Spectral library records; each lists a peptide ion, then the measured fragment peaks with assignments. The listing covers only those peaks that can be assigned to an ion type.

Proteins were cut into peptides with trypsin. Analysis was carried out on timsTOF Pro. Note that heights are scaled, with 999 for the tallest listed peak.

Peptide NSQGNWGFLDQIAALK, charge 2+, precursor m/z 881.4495
> (260.194, 85) y2
> (312.128, 63) b3-H2O
> (331.230, 113) y3
> (387.158, 109) b4
> (402.268, 246) y4
> (483.197, 50) b5-H2O
> (484.179, 163) b5-NH3
> (501.203, 251) b5
> (515.355, 102) y5
> (643.408, 148) y6
> (659.284, 160) a6
> (669.270, 66) b6-H2O
> (670.257, 337) b6-NH3
> (687.280, 451) b6
> (727.276, 78) b7-NH3
> (744.307, 109) b7
> (758.440, 515) y7
> (780.911, 260) y14²⁺
> (815.922, 45) y15-NH3²⁺
> (871.521, 503) y8
> (874.343, 138) b8-NH3
> (891.371, 69) b8
> (986.431, 107) b9-H2O
> (1018.586, 293) y9
> (1075.609, 999) y10
> (1247.534, 59) b11
> (1261.685, 138) y11
> (1357.699, 69) y12-H2O
> (1360.628, 88) b12
> (1432.747, 181) y13
> (1542.810, 114) y14-H2O
> (1761.879, 488) precursor
Match probability: 99%

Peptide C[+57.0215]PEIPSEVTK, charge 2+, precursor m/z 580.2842
> (227.101, 47) int PE
> (340.185, 55) int PEI
> (347.230, 49) y3
> (387.131, 472) b3
> (500.224, 39) b4
> (500.266, 59) y9²⁺
> (514.249, 50) int PSEVT
> (563.301, 135) y5
> (571.275, 42) precursor-H2O²⁺
> (642.334, 95) y6-H2O
> (660.353, 999) y6
> (773.445, 214) y7
> (813.338, 41) b7
> (884.471, 96) y8-H2O
> (885.457, 31) y8-NH3
> (902.486, 120) y8
> (999.526, 36) y9
Match probability: 99%